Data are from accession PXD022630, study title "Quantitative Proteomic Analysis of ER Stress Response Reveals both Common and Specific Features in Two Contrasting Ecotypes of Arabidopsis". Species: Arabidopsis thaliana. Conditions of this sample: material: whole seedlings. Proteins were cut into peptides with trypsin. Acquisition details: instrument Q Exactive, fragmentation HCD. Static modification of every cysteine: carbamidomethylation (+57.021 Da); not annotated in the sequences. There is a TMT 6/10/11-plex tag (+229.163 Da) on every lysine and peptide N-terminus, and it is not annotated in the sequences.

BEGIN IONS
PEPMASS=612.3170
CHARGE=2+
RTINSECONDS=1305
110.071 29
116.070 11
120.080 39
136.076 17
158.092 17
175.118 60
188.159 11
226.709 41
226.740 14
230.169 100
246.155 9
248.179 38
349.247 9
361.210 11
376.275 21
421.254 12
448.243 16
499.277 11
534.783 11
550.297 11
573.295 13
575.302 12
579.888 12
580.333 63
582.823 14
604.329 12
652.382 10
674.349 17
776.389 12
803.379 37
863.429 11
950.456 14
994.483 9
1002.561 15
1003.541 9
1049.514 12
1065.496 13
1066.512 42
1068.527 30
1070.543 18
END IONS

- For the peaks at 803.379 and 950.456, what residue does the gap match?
  A difference of 147.077 is observed; it matches phenylalanine (F), residue mass 147.068.

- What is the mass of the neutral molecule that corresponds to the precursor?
  Computed: 1222.619 Da. Method: (m/z − 1.00728) × 2.

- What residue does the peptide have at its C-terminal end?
  Arginine, written R.

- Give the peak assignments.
  - 120.080: Imm-F
- 158.092: y1-NH3
- 175.118: y1
- 230.169: whole tag
- 361.210: b1
- 421.254: y3
- 448.243: b2
- 550.297: y4
- 776.389: y6
- 803.379: b5
- 863.429: y7
- 950.456: b6
- 1049.514: b7

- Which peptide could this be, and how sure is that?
  MSPEEFVR 99%

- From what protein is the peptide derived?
  AFP homolog 2 (AFPH2, Q9SV55), residues 396 to 403 (other genes whose proteins hold it: 2).

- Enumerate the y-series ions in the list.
  y1, y3, y4, y6 and y7.

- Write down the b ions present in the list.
  b1, b2, b5, b6 and b7.

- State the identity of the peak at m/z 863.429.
  You are looking at y7 at m/z 863.429, which corresponds to the last 7 residues (SPEEFVR), charge 1+.